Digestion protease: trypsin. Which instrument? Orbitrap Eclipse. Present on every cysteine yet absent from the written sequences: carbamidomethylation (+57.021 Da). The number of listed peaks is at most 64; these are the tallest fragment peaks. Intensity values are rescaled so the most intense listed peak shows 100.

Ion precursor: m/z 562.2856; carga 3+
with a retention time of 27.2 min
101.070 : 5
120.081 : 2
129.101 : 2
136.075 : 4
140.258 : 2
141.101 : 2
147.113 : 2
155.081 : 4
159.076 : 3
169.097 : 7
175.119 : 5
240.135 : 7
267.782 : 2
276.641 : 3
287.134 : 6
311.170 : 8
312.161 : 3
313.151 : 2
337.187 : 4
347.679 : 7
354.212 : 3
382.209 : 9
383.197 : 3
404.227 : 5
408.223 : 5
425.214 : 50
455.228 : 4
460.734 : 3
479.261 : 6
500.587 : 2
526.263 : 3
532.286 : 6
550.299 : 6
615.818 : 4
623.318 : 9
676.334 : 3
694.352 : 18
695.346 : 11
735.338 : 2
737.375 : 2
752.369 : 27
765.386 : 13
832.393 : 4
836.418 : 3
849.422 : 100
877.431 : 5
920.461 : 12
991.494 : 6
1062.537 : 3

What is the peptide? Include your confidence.
TGQPAPAAAAPGYQTQR 99%

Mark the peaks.
849.422 [y(7)] | 425.214 [y(7)^2] | 752.369 [y(6)] | 694.352 [b(8)] | 765.386 [b(9)] | 920.461 [y(8)] | 695.346 [y(5)] | 623.318 [b(7)] | 382.209 [int. PAAAA] | 311.170 [int. APAA] | 240.135 [int. APA] | 169.097 [int. PA] | 287.134 [b(3)] | 532.286 [y(4)] | 479.261 [int. PAPAAA] | 991.494 [y(9)] | 408.223 [int. PAPAA] | 101.070 [imm(Q)] | 404.227 [y(3)] | 175.119 [y(1)] | 455.228 [b(5)] | 337.187 [int. PAPA] | 615.818 [y(12)^2] | 832.393 [y(7)-NH3] | 155.081 [int. PG] | 136.075 [imm(Y)] | 1062.537 [y(10)] | 836.418 [b(10)] | 159.076 [b(2)] | 460.734 [y(8)^2] | 676.334 [b(8)-H2O] | 735.338 [y(6)-NH3] | 141.101 [int. PA-CO]